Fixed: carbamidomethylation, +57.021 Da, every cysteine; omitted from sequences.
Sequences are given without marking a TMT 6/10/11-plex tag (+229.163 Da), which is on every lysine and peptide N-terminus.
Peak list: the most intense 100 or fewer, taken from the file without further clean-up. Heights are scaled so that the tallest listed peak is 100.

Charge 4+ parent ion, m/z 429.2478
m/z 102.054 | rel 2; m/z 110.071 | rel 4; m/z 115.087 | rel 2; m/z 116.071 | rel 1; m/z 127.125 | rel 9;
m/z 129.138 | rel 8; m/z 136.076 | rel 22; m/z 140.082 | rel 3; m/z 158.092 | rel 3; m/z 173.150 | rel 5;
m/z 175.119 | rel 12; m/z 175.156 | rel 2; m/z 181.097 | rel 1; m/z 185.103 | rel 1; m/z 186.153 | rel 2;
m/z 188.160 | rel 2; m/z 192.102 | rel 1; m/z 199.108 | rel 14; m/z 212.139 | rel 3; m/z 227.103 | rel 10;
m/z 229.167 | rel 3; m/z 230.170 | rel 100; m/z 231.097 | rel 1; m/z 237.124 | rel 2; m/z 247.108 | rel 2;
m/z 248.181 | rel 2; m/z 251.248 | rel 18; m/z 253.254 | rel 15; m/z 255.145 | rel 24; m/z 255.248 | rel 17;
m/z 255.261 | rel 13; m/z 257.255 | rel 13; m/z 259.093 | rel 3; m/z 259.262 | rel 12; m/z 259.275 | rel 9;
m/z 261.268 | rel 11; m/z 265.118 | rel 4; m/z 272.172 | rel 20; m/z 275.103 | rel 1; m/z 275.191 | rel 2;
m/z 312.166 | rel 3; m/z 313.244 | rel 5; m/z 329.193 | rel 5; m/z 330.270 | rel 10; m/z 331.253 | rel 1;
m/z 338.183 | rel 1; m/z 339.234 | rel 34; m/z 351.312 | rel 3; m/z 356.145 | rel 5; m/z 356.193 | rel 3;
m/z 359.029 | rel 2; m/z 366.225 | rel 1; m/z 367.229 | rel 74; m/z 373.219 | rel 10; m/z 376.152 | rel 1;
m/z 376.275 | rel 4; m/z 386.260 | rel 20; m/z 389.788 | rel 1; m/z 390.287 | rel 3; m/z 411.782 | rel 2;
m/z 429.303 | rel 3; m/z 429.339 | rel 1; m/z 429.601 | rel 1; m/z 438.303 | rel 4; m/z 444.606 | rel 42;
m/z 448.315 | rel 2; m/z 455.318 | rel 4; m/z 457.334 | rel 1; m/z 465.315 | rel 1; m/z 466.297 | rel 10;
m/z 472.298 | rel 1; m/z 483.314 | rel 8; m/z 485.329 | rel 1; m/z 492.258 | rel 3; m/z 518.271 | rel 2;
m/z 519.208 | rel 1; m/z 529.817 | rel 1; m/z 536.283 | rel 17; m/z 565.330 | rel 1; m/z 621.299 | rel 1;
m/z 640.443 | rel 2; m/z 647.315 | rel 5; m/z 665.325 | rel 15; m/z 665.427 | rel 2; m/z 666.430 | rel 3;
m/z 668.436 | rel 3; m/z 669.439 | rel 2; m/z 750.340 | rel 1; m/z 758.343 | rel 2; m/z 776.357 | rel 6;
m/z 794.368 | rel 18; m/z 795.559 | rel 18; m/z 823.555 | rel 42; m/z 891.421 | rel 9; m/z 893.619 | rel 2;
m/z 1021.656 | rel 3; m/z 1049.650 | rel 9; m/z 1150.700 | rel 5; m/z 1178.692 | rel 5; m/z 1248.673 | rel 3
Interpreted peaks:
| m/z | ion |
|---|---|
| 102.054 | immonium E |
| 110.071 | immonium H |
| 127.125 | reporter ion |
| 129.138 | reporter ion |
| 136.076 | immonium Y |
| 158.092 | y1-NH3 |
| 175.119 | y1 |
| 181.097 | TP-H2O internal |
| 199.108 | TP internal |
| 227.103 | PE internal |
| 230.170 | whole tag |
| 231.097 | EE-CO internal |
| 237.124 | YT-CO internal |
| 247.108 | YT-H2O internal |
| 255.145 | y2-NH3 |
| 259.093 | EE internal |
| 265.118 | YT internal |
| 272.172 | y2 |
| 275.191 | b3^3+ |
| 339.234 | a1 |
| 356.145 | PEE internal |
| 356.193 | y3-NH3 |
| 367.229 | b1 |
| 373.219 | y3 |
| 429.339 | VK-CO internal |
| 438.303 | a2 |
| 455.318 | KP internal |
| 457.334 | VK internal |
| 466.297 | b2 |
| 518.271 | y4-H2O |
| 519.208 | PEEY internal |
| 536.283 | y4 |
| 647.315 | y5-H2O |
| 665.325 | y5 |
| 776.357 | y6-H2O |
| 794.368 | y6 |
| 795.559 | a3 |
| 823.555 | b3 |
| 891.421 | y7 |
| 1021.656 | a5 |
| 1049.650 | b5 |
| 1150.700 | a6 |
| 1178.692 | b6 |
| 1248.673 | y8 |
First choice: HVKPEEYTPR
ID confidence: very strong
Not ruled out: none
Calculated mass: 1712.9615 Da
Error: +0.3 ppm
Cleavages seen: 9 of 9
Neutral mass: 1712.962 Da

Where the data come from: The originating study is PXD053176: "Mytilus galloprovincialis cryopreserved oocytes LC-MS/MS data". Derived from Mytilus galloprovincialis. The sample: material: oocytes; multiplexed conditions: seawater control, DMSO 1.5 M, ethylene glycol 1.5 M, each cryoprotectant with flash freezing or monitored slow freezing; fraction: 4. The proteins underwent trypsin digestion. Mass spectrometer used: LTQ Orbitrap Elite.